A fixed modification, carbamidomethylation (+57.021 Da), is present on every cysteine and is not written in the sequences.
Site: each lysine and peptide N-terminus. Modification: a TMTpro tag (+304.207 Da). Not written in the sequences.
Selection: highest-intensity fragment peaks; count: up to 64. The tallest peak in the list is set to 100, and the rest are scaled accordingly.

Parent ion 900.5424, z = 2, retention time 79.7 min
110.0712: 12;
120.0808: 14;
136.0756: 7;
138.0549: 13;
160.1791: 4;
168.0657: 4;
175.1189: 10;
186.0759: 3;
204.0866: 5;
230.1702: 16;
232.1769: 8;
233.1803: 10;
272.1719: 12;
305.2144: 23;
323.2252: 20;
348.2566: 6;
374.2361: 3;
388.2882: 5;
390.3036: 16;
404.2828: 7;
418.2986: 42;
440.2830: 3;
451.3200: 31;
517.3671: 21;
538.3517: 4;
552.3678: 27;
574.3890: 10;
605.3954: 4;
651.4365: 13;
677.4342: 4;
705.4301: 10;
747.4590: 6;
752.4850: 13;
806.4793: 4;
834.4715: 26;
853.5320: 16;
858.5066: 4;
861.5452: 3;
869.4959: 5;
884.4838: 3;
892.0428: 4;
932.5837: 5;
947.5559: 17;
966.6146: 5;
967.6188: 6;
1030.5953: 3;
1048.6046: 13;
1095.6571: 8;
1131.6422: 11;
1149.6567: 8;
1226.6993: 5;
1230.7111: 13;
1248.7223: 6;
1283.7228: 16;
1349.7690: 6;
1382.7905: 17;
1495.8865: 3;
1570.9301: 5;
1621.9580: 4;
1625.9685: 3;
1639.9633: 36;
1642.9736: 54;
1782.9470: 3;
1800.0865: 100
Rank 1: IVGMELTTVTK
Reliability: near certain, 99%
Lower-ranked matches: none in contention
Molecular formula: C68[13C]14H144N14[15N]4O23S; Intensity explained: 61%; Backbone bonds with an ion: 10 of 10; Taxon: Rattus norvegicus; Measured neutral mass: 1799.070 Da
Assigned peaks: 451.3200 y1 | 552.3678 y2 | 651.4365 y3 | 752.4850 y4 | 853.5320 y5 | 966.6146 y6 | 1095.6571 y7 | 1226.6993 y8 | 1283.7228 y9 | 1382.7905 y10 | 418.2986 b1 | 517.3671 b2 | 574.3890 b3 | 705.4301 b4 | 834.4715 b5 | 947.5559 b6 | 1048.6046 b7 | 1149.6567 b8 | 1248.7223 b9 | 1349.7690 b10 | 1030.5953 b7-H2O | 1131.6422 b8-H2O | 1230.7111 b9-H2O | 390.3036 a1 | 677.4342 a4 | 806.4793 a5 | 1800.0865 p | 305.2144 intact tag | 967.6188 y6 13C

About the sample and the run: Sample species: Rattus norvegicus. Recorded for this sample: material: hippocampus; time: aged (70 weeks old at start); tmt mix: ethanol gavage and water gavage rats; fraction: 14. Proteolysis: trypsin. Instrument used: Q Exactive HF.